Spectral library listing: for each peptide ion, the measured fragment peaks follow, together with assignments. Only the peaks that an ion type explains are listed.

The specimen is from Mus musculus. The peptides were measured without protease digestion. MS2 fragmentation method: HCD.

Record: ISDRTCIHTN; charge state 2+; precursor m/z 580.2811
110.072	100	H immonium
133.061	21	y1
173.129	5	a2
201.124	5	b2
216.098	8	y2-H2O
217.082	22	y2-NH3
234.109	50	y2
239.114	15	internal HT
251.151	3	internal IH
353.157	17	y3-H2O
354.141	3	y3-NH3
371.168	13	y3
413.703	7	y7-H2O^2+
422.709	5	y7^2+
463.730	55	b8^2+
472.252	4	b4
505.248	14	b9-H2O^2+
514.254	58	b9^2+
523.738	3	y9^2+
571.275	96	precursor-H2O^2+
648.314	3	a6
676.309	13	b6
761.398	31	a7
789.393	70	b7
898.457	11	a8
926.452	29	b8
1029.442	3	y9-NH3
1046.469	3	y9
Assignment confidence: 0.99

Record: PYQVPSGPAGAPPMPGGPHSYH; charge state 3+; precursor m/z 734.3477
104.054	5	M immonium
110.072	12	H immonium
136.076	8	Y immonium
145.061	9	internal SG
155.082	5	internal GP
156.077	42	y1
201.106	5	internal PM-CO
226.119	6	internal GPA
228.135	5	internal QV
229.101	4	internal PM
233.129	18	a2
261.124	14	b2
319.141	6	y2
326.154	12	internal PPM
389.183	55	b3
406.173	7	y3
410.204	9	internal PSGPA
426.194	27	y8^2+
460.256	8	a4
467.226	16	internal PSGPAG
488.251	35	b4
540.241	6	y10^2+
579.762	6	y11-H2O^2+
588.768	100	y11^2+
729.358	11	b7
754.328	5	y7
851.381	49	y8
857.395	7	y18^2+
954.470	8	b10
982.422	5	y9
1025.507	25	b11
1079.475	19	y10
1176.528	30	y11
Assignment confidence: 0.99